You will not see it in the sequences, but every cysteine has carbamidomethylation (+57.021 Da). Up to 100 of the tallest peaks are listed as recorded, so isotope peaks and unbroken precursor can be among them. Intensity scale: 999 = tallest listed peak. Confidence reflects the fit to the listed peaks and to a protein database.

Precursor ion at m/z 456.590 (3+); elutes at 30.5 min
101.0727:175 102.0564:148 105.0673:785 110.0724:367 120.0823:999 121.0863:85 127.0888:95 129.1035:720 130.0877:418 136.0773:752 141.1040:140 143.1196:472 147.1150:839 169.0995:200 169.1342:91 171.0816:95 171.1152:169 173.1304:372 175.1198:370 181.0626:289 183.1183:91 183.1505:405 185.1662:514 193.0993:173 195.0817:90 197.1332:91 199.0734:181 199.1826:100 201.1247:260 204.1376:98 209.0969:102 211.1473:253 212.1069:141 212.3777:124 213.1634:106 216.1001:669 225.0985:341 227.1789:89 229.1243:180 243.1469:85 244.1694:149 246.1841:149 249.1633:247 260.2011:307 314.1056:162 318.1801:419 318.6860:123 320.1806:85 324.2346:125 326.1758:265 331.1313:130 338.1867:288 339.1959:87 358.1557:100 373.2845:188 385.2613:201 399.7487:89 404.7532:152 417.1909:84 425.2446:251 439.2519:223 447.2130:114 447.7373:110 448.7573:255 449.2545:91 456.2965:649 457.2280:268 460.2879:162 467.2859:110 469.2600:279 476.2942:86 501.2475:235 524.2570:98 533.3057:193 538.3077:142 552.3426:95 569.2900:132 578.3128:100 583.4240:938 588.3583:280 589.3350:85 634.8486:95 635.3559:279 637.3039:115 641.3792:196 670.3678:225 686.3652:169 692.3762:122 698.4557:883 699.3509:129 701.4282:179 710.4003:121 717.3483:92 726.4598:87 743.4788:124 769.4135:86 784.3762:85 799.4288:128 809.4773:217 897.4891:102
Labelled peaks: 147.1150 y1, 260.2011 y2, 373.2845 y3, 533.3057 y4, 670.3678 y5, 897.4891 y7, 578.3128 y9++, 634.8486 y10++, 213.1634 b2, 129.1035 y1-H2O, 130.0877 y1-NH3, 569.2900 y9-H2O++, 185.1662 a2, 102.0564 Imm-E, 110.0724 Imm-H
Top hit: VIEENLHCIIK
ID confidence: 95%
Modifications: only the fixed ones
Theoretical neutral mass: 1366.7279 Da
Species: Homo sapiens
Termini: one end was not made by the enzyme

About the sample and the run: Species: Homo sapiens. Recorded for this sample: strain: HK-2; material: cells; treatment: sodium oxalate. The enzyme used for digestion was trypsin. Instrument: Q Exactive, HCD.